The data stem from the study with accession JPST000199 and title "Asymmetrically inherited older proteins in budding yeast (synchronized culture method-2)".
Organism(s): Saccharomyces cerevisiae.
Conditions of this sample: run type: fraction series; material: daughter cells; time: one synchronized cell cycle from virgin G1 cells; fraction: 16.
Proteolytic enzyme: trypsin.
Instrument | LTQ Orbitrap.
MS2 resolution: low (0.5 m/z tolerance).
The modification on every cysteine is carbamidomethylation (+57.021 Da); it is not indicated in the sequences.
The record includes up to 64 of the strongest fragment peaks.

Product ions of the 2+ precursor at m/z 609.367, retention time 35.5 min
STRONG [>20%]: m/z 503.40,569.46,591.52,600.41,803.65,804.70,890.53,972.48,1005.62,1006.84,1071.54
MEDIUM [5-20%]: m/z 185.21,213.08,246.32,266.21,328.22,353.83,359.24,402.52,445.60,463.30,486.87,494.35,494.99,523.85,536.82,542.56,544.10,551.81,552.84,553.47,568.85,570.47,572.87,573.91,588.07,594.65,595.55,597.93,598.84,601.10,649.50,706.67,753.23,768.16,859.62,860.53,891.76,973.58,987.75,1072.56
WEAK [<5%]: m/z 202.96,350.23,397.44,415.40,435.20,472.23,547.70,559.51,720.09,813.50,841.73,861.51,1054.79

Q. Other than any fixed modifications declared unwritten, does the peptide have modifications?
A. No, there is none to report.

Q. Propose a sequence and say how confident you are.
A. IVDSPHPLIVK (confidence 0.99)

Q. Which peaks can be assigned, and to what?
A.
185.21 a2
213.08 b2
246.32 y2
328.22 b3
353.83 y6++
359.24 y3
397.44 b4-H2O
402.52 y7++
415.40 b4
472.23 y4
494.35 b5-H2O
503.40 y9++
544.10 y10-H2O++
552.84 y10++
569.46 y5
570.47 y5 13C
600.41 prec-H2O++
649.50 b6
706.67 y6
803.65 y7
804.70 y7 13C
859.62 b8
860.53 b8 13C
890.53 y8
972.48 b9
973.58 b9 13C
1005.62 y9
1071.54 b10
1072.56 b10 13C

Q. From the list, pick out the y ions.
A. y2, y3, y4, y5, y6, y7, y8, y9 and y10.